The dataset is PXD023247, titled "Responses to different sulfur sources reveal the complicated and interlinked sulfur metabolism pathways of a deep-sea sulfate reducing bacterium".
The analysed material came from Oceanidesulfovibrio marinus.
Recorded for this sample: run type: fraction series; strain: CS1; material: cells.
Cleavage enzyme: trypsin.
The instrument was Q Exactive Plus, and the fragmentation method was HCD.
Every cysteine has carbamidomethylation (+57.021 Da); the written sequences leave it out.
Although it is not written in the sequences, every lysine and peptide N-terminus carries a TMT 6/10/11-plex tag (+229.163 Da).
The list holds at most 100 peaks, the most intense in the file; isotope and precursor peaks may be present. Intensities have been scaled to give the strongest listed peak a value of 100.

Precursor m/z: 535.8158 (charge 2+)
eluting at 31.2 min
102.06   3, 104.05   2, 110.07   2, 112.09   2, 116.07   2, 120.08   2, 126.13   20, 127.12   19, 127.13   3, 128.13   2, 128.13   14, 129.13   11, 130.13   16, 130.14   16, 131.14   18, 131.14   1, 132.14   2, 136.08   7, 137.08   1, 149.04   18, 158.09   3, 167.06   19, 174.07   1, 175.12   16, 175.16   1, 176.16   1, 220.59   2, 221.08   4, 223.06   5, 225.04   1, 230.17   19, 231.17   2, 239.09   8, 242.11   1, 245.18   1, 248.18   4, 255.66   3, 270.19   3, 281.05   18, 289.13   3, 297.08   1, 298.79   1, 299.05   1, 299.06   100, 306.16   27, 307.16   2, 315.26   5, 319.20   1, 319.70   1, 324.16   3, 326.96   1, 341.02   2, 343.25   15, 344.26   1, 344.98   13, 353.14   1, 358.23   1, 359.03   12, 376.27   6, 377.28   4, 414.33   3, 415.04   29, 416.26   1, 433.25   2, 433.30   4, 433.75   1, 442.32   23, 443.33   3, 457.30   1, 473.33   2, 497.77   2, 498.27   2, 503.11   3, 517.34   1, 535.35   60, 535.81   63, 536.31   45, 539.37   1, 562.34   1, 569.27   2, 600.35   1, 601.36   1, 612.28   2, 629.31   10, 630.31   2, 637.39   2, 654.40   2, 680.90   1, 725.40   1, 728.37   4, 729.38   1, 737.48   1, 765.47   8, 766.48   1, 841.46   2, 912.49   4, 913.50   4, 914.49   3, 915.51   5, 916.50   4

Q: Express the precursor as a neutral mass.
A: By the relation M = (m/z − 1.00728) × 2, M is 1069.617 Da.

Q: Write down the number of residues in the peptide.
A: Length: 7 residues.

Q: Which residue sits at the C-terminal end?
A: Arginine [R].

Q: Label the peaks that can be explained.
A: y1 +R (175.12); y2 +M (306.16); y5 +PPE (629.31); y6 +V (728.37); b1 +L (343.25); b2 +V (442.32); b3 +P (539.37); b5 +PE (765.47); y1-NH3 (158.09); y2-NH3 (289.13); y5-NH3 (612.28); a1 (315.26); a2 (414.33); a5 (737.48); precursor^2 (535.81); int(PPE) (324.16); imm(E) (102.06); imm(M) (104.05); imm(R-NH3) (112.09); intact tag (230.17); tag reporter (126.13); tag reporter (127.12); tag reporter (127.13); tag reporter (128.13); tag reporter (128.13); tag reporter (129.13); tag reporter (130.13); tag reporter (130.14); tag reporter (131.14); tag reporter (131.14); tag reporter isotope (132.14); intact tag isotope (231.17); y2 isotope (307.16); b1 isotope (344.26); b2 isotope (443.33); y5 isotope (630.31); y6 isotope (729.38); b5 isotope (766.48)

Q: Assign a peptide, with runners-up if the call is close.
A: LVPPEMR
P(correct): 0.98

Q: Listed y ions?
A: y1, y2, y5 and y6.

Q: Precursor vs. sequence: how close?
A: m/z (calc) = 535.8151; error = +1.3 ppm.

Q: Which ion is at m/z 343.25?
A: The ion b1 accounts for m/z 343.25: the first residue (L), charge 1+.

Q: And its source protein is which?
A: Uncharacterized protein (DQK91_09205, A0A6P1ZHL9), residues 121 to 127.